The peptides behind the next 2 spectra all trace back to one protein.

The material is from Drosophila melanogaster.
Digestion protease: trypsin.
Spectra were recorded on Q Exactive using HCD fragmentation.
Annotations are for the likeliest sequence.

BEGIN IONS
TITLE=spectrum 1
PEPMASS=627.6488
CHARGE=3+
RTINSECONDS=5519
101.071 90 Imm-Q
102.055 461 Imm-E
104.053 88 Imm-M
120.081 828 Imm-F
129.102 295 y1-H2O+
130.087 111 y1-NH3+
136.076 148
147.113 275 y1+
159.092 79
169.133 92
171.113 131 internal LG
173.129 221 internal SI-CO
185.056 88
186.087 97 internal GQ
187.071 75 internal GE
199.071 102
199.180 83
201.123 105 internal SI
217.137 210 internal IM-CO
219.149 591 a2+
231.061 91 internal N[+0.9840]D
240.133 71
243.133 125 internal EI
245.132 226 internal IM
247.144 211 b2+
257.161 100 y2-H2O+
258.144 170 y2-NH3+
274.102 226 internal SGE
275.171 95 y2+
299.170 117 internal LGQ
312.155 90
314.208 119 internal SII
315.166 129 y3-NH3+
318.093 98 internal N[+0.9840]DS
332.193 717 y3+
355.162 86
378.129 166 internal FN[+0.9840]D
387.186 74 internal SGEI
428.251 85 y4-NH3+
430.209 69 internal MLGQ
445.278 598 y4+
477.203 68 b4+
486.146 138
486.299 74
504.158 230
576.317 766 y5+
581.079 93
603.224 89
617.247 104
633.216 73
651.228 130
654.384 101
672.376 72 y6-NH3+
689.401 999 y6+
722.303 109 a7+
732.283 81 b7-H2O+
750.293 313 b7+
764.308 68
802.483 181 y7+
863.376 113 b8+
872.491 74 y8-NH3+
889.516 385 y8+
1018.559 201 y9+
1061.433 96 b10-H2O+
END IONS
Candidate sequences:
* VFN[+0.9840]DSGEIESIIMLGQK (fairly high, 95%)

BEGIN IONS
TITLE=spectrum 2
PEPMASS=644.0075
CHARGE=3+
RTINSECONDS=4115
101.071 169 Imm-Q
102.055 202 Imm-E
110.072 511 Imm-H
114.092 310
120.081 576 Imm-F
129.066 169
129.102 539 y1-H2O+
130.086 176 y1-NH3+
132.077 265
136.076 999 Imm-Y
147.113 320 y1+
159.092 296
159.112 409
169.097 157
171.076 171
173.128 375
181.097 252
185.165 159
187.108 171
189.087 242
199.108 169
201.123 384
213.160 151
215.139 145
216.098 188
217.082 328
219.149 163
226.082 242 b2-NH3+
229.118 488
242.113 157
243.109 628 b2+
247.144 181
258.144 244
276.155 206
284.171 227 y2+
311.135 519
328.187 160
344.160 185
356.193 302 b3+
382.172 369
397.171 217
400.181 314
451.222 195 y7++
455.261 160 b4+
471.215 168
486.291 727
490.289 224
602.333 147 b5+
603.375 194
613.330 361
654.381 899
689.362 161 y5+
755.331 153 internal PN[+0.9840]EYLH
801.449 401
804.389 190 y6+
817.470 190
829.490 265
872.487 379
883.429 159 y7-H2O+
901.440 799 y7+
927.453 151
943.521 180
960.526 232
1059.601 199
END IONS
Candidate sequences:
* NQIVFVTNLPN[+0.9840]EYLHK (high, 99%)

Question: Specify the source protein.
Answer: DNA-binding protein modulo (mod, P13469).

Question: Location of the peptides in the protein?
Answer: NQIVFVTNLPNEYLHK (174-189), VFNDSGEIESIIMLGQK (439-455).

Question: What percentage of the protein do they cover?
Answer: 6% of the sequence (33 out of 542 residues).